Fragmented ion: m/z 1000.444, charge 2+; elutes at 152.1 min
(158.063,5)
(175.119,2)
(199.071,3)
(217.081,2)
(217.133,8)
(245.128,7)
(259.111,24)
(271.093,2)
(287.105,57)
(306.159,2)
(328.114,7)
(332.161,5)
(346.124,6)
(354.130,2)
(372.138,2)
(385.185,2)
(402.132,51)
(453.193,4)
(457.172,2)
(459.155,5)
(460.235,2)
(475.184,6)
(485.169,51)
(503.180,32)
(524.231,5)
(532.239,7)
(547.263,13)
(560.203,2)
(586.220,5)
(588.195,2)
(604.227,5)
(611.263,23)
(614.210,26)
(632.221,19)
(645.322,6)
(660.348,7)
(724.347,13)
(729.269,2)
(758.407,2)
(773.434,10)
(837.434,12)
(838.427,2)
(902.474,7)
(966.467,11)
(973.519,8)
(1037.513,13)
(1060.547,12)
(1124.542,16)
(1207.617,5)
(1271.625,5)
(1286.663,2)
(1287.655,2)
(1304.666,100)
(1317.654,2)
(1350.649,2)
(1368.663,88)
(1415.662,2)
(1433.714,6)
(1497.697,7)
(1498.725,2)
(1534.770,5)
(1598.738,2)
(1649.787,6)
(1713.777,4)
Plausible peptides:
#1 (+26)-MEDTEPFSAELLSAM(ox)MR	80%
#2 (+26)-MEDTEPFSAELLSAMM(ox)R	5%
The fragments leave the site open.
Organism: Mus musculus
Fragment annotation, taking the likeliest candidate: y1 175.119 | y2 306.159 | y3 453.193 | y4 524.231 | y5 611.263 | y6 724.347 | y7 837.434 | y8 966.467 | y9 1037.513 | y10 1124.542 | y12 1368.663 | y13 1497.697 | y14 1598.738 | y15 1713.777 | b1 158.063 | b2 287.105 | b3 402.132 | b4 503.180 | b5 632.221 | b6 729.269 | y4-CH4SO 460.235 | y5-CH4SO 547.263 | y6-CH4SO 660.348 | y7-CH4SO 773.434 | y8-CH4SO 902.474 | y10-CH4SO 1060.547 | y11-CH4SO 1207.617 | y12-CH4SO 1304.666 | y12-H2O 1350.649 | y13-CH4SO 1433.714 | y15-CH4SO 1649.787 | b4-H2O 485.169 | b5-H2O 614.210 | a2 259.111 | a4 475.184 | a5 604.227 | int DT-H2O 199.071 | int DT 217.081 | int PF-CO 217.133 | int PF 245.128 | int EDT-H2O 328.114 | int PFS 332.161 | int EDT 346.124 | int PFSAE 532.239 | int PFSAEL 645.322

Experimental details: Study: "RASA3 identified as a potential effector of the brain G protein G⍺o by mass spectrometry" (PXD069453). Organism of origin: Mus musculus. Sample conditions: material: whole brain lysate immunoprecipitate; treatment: anti-Gαo IP, GDP; dose: 100 µM nucleotide; extract: gel plug in-gel tryptic digest. Proteins were digested with trypsin. The instrument was Q Exactive Plus.